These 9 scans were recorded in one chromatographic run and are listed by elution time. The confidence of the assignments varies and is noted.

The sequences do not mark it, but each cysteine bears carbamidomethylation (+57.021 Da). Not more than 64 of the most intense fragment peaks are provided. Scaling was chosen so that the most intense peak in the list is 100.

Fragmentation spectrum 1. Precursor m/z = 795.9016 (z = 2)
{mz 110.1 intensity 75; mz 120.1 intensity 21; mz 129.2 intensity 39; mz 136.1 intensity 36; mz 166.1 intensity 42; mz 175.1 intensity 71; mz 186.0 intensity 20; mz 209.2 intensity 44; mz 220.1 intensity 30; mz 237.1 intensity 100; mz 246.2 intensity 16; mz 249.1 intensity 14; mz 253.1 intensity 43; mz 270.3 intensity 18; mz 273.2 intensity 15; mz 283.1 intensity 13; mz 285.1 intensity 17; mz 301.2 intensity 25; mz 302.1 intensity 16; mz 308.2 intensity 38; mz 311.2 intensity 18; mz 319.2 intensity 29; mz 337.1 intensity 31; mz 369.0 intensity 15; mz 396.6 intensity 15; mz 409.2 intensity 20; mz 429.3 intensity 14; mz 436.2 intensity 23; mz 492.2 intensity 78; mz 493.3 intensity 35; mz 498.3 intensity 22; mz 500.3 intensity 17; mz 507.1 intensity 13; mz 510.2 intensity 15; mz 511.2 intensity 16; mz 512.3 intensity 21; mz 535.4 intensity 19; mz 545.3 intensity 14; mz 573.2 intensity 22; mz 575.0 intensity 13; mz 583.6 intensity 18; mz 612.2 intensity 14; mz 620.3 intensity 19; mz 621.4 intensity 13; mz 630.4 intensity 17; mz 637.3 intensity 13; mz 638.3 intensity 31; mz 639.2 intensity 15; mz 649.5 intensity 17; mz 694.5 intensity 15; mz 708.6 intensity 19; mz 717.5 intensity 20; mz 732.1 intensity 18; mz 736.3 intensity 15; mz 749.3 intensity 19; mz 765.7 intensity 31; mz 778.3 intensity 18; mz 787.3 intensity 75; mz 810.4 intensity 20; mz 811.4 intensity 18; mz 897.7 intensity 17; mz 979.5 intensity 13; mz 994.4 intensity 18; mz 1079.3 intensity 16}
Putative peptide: IRIEAQMHGGGHER, 0.99
Peaks accounted for: imm(H) = 110.1 | y1 = 175.1 | b2-NH3 = 253.1 | b2 = 270.3 | y4 = 498.3 | b4 = 512.3 | b5 = 583.6 | y6 = 612.2 | b6-NH3 = 694.5 | y7 = 749.3 | precursor-H2O^2+ = 787.3 | b8 = 979.5 | y10 = 1079.3

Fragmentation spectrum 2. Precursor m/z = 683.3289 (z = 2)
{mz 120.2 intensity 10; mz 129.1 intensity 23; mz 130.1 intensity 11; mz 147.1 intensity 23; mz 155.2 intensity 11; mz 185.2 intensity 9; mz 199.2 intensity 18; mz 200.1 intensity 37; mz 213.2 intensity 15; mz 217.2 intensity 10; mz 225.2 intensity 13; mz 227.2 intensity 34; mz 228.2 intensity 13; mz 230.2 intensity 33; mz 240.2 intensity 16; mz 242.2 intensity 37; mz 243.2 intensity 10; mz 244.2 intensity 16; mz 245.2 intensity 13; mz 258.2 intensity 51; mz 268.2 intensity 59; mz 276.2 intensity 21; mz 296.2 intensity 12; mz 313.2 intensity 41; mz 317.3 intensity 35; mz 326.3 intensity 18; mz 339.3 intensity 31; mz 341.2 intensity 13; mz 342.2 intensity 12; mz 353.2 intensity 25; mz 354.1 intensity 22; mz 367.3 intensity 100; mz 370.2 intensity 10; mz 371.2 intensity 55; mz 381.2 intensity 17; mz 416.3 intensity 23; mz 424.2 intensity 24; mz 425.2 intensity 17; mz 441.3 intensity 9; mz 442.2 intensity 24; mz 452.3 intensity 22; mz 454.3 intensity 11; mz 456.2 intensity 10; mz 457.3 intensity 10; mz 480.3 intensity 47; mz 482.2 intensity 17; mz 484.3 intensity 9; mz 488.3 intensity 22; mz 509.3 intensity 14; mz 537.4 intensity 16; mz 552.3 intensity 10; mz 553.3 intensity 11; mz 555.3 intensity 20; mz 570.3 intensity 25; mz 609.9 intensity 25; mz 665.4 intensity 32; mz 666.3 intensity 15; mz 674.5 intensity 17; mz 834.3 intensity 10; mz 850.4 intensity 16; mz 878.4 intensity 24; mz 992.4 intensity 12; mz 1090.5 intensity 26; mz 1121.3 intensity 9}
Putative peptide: RPFSMASTPDEK, 0.90
Peaks accounted for: imm(F) = 120.2 | a1 or y1-H2O = 129.1 | y1 = 147.1 | y2-H2O = 258.2 | y2 = 276.2 | y4 or b4 = 488.3 | precursor-H2O^2+ = 674.5 | a8 = 850.4 | y8 or b8 = 878.4 | b10 = 1090.5

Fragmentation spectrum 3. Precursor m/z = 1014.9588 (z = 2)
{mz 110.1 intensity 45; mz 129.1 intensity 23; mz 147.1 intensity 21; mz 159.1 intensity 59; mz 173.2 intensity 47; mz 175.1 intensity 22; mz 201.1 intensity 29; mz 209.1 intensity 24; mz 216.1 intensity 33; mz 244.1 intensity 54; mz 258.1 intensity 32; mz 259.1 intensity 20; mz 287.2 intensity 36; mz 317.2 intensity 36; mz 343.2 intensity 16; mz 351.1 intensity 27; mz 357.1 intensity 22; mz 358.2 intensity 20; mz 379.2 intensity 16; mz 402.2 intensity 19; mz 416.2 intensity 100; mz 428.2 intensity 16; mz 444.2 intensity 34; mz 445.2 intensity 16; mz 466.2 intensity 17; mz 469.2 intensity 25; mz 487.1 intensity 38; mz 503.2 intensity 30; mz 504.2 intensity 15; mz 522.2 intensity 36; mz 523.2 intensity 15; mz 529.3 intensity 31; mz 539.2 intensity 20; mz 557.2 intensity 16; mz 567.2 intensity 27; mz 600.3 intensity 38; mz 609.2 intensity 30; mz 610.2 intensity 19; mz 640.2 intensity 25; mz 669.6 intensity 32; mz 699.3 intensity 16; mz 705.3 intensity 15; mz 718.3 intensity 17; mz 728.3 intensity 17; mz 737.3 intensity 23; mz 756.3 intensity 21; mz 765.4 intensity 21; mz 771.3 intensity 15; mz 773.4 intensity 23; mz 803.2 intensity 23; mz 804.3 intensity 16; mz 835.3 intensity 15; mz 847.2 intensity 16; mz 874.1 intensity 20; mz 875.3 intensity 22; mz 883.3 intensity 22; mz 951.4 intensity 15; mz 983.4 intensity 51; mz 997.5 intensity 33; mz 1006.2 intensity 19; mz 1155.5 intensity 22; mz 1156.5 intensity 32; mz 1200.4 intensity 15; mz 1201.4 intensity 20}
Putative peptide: TVGWIAHWNEMHTDGM(ox)K, 0.80; or TVGWIAHWNEMHSEGM(ox)K, 0.15
Peaks accounted for, taking the likeliest candidate: imm(H) = 110.1 | y1-H2O = 129.1 | y1 = 147.1 | imm(W) = 159.1 | a2 = 173.2 | b2 = 201.1 | b3 = 258.1 | y3 = 351.1 | a4 = 416.2 | b4 = 444.2 | y4 = 466.2 | a5 = 529.3 | b5-H2O = 539.2 | b5 = 557.2 | y5 = 567.2 | a6 = 600.3 | a7 = 737.3 | b7 = 765.4 | y7 = 835.3 | b8 = 951.4

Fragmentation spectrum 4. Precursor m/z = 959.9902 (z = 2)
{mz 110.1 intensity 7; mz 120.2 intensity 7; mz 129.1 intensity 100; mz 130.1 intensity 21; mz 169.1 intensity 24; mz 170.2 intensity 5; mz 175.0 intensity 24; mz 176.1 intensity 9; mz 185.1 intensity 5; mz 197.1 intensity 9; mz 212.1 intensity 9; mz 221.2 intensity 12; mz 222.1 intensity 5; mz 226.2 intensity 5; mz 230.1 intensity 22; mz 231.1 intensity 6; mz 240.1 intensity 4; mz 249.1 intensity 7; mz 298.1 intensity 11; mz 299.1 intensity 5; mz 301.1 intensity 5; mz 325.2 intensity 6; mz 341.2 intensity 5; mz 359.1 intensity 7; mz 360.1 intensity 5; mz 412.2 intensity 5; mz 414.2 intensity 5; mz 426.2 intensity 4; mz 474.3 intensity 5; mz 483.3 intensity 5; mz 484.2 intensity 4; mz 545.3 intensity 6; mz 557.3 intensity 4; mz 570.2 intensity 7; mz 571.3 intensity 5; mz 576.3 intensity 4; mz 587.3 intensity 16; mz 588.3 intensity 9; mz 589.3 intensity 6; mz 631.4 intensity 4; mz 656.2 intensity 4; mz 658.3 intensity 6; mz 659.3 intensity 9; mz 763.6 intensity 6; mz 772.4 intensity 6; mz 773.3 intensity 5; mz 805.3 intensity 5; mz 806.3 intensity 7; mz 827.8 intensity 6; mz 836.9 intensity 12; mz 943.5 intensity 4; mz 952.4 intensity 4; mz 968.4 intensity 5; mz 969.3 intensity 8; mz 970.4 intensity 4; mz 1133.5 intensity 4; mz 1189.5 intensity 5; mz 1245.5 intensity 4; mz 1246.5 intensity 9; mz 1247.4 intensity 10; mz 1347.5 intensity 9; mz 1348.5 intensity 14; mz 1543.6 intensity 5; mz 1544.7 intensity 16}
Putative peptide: FTKPVTGGYYFAPSLDR, 0.99
Peaks accounted for: y1 = 175.0 | a2 = 221.2 | b2 = 249.1 | b3-H2O = 359.1 | b4 = 474.3 | a5 = 545.3 | y5-NH3 = 570.2 | y5 = 587.3 | b6-H2O = 656.2 | y6 = 658.3 | y7 = 805.3 | y8 = 968.4 | y11 = 1245.5

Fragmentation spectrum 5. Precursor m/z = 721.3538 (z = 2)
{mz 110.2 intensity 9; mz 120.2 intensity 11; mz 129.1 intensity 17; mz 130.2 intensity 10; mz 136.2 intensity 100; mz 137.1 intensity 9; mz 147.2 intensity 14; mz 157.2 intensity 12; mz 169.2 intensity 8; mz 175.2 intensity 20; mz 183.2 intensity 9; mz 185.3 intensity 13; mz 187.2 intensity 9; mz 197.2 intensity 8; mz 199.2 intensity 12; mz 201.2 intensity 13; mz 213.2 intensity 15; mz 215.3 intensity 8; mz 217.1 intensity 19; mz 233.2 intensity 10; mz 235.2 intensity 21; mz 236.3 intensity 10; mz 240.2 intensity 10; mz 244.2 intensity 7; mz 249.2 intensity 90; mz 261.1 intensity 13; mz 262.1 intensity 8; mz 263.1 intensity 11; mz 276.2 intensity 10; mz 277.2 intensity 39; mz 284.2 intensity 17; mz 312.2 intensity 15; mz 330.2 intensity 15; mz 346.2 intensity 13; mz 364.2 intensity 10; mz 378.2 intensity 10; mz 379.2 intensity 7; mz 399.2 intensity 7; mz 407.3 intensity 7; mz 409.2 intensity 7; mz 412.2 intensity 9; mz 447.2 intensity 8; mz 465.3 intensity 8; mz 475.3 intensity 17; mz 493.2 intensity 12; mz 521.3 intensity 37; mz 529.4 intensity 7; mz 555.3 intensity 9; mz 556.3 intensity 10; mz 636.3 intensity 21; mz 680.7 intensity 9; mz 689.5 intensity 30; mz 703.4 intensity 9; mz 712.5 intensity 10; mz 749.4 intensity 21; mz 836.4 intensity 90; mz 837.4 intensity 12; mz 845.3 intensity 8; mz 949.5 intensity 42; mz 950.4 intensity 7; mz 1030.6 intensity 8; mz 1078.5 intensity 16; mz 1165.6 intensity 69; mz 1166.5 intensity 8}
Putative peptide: YLSEISLDNMTR, 0.99
Peaks accounted for: y1-H2O = 157.2 | y1 = 175.2 | a2 = 249.2 | y2 = 276.2 | b2 = 277.2 | b3-H2O = 346.2 | b3 = 364.2 | y3 = 407.3 | a4 = 465.3 | b4-H2O = 475.3 | b4 = 493.2 | y4 = 521.3 | y5 = 636.3 | precursor-H2O^2+ = 712.5 | y6 = 749.4 | y7 = 836.4 | y7 iso1 = 837.4 | y8 = 949.5 | y8 iso1 = 950.4 | y9 = 1078.5 | y10 = 1165.6

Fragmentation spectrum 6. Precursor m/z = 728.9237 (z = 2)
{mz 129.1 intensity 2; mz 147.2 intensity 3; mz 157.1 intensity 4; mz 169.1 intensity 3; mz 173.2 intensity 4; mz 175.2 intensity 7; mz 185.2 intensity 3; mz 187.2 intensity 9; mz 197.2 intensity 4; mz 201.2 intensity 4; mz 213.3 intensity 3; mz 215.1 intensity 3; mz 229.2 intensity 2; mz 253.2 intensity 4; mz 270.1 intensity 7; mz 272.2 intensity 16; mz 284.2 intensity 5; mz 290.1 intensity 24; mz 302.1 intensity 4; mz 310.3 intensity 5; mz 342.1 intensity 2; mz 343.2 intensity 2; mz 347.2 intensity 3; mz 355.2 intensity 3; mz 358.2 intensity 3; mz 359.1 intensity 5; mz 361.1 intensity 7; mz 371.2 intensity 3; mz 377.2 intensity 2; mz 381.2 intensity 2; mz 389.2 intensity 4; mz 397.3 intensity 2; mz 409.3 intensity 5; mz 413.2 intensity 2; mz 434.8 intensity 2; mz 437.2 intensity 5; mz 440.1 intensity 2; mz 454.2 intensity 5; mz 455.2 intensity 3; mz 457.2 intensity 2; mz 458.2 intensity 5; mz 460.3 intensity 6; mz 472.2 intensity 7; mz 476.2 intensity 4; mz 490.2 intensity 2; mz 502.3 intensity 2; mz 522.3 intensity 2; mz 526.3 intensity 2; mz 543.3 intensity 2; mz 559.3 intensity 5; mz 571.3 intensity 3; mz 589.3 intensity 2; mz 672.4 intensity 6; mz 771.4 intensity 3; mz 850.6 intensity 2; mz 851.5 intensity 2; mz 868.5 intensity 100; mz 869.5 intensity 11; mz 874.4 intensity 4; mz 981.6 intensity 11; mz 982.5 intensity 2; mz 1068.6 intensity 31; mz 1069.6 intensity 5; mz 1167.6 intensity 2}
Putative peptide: SSDVSLPVLVLTAR, 0.99
Peaks accounted for: a2 = 147.2 | b3-H2O = 272.2 | b3 = 290.1 | y3 = 347.2 | a4 = 361.1 | b4-H2O = 371.2 | b4 = 389.2 | y8^2+ = 434.8 | b5-H2O = 458.2 | y4 = 460.3 | b5 = 476.2 | y5 = 559.3 | b6-H2O = 571.3 | b6 = 589.3 | y6 = 672.4 | y7 = 771.4 | y8-H2O = 850.6 | y8-NH3 = 851.5 | y8 = 868.5 | y8 iso1 = 869.5 | y9 = 981.6 | y9 iso1 = 982.5 | y10 = 1068.6 | y10 iso1 = 1069.6 | y11 = 1167.6

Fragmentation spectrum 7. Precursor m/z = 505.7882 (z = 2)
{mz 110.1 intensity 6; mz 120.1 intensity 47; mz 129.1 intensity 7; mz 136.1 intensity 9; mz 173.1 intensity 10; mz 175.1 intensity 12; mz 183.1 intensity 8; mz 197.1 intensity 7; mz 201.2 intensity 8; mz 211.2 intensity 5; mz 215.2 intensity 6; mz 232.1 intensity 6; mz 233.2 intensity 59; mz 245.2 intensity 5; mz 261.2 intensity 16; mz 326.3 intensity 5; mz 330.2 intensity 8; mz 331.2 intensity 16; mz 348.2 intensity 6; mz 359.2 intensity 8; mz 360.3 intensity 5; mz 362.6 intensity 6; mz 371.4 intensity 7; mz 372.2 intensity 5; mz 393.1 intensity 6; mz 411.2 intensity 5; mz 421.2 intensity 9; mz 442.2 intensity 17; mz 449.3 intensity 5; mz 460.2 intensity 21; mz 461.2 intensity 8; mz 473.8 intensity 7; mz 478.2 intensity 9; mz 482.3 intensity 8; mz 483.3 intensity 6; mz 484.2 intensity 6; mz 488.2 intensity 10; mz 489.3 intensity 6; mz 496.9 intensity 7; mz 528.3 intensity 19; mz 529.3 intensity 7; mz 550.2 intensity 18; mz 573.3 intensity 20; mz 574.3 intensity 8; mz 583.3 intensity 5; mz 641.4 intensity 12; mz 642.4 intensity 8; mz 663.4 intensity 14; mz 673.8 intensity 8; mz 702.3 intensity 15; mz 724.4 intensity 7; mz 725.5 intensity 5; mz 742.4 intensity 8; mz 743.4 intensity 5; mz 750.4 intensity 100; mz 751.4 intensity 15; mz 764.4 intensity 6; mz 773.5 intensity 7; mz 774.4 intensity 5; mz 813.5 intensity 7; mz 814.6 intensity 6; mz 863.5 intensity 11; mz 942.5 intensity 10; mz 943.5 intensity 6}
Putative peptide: FLSIEFVR, 0.99
Peaks accounted for: y1 = 175.1 | a2 = 233.2 | b2 = 261.2 | b3-H2O = 330.2 | b3 = 348.2 | y3 = 421.2 | precursor-H2O^2+ = 496.9 | y4 = 550.2 | y5 = 663.4 | y6 = 750.4 | y6 iso1 = 751.4 | y7 = 863.5

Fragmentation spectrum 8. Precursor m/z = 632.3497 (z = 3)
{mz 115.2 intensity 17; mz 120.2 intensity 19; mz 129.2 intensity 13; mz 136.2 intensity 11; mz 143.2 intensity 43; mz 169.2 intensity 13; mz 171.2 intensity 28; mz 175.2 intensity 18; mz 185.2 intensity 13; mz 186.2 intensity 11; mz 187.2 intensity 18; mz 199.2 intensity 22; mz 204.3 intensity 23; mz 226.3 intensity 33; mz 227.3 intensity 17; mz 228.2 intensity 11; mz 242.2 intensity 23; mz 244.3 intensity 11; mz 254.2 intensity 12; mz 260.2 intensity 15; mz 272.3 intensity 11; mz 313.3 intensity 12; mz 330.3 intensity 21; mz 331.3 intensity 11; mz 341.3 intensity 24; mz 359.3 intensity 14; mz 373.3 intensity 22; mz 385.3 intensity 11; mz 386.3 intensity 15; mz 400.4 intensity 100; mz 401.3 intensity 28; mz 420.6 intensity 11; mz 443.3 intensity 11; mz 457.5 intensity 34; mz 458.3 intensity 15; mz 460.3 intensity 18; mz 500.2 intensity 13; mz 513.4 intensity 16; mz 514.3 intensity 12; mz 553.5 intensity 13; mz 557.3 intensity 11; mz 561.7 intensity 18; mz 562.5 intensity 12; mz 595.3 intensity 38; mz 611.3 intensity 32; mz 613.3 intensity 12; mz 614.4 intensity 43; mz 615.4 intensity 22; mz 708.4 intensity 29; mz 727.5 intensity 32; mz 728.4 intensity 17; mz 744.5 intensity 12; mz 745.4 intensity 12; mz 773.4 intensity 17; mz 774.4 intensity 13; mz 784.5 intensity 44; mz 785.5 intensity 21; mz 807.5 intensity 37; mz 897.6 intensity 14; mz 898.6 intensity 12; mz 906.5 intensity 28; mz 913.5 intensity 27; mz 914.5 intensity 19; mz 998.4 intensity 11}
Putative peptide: LQMQLIIAAPENISPEK, 0.90
Peaks accounted for: y1-H2O = 129.2 | y3^2+ or b3^2+ = 187.2 | b2 = 242.2 | y3 or b3 = 373.3 | y4-NH3 = 443.3 | y8^2+ = 457.5 | y4 = 460.3 | b5 = 614.4 | b5 iso1 = 615.4 | b6 = 727.5 | b6 iso1 = 728.4 | y8 = 913.5 | y8 iso1 = 914.5

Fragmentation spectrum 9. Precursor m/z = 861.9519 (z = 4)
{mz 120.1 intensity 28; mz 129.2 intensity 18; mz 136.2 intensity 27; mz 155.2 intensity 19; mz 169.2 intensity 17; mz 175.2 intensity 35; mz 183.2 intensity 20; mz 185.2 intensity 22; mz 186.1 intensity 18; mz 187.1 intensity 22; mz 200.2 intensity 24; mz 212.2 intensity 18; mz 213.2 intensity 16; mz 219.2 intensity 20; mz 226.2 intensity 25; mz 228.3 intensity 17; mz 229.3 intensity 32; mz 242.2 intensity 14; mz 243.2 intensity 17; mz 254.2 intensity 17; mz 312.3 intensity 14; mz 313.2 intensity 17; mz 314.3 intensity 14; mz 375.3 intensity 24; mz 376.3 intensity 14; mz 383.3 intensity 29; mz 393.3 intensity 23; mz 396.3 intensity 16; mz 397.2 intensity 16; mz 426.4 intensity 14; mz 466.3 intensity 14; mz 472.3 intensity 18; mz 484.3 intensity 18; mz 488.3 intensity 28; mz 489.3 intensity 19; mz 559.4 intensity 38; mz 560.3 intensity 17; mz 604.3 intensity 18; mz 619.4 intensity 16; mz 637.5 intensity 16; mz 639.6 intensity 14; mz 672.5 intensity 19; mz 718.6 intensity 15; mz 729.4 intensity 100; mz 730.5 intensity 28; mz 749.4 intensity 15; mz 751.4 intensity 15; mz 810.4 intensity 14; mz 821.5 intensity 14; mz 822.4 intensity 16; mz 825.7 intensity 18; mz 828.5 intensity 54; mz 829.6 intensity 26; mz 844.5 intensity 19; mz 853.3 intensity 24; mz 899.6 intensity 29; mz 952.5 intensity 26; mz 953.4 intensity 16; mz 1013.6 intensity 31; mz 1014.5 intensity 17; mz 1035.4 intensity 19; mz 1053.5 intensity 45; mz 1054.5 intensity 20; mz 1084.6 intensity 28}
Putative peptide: TPGHPEIGYTPGVETTTGPLGQGLANAVGLAIAER, 0.99
Peaks accounted for: imm(Y) = 136.2 | y1 = 175.2 | y3 = 375.3 | b4 = 393.3 | b5-H2O = 472.3 | y4 = 488.3 | y5 = 559.4 | y5 iso1 = 560.3 | b12^2+ = 604.3 | b6 = 619.4 | y6 = 672.5 | b14^2+ = 718.6 | y7 = 729.4 | y7 iso1 = 730.5 | y17^2+ = 825.7 | y8 = 828.5 | y8 iso1 = 829.6 | y9 = 899.6 | b9 = 952.5 | b9 iso1 = 953.4 | y10 = 1013.6 | y10 iso1 = 1014.5 | b10 = 1053.5 | b10 iso1 = 1054.5 | y11 = 1084.6

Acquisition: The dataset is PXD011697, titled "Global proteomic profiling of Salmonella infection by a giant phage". Organism: Salmonella phage SPN3US. Conditions of this sample: material: cells; medium: M9CA medium with glucose. Cleavage enzyme: trypsin. Spectrometer: Orbitrap Fusion Lumos. Fragments were measured at unit resolution, so match them within 0.5 m/z.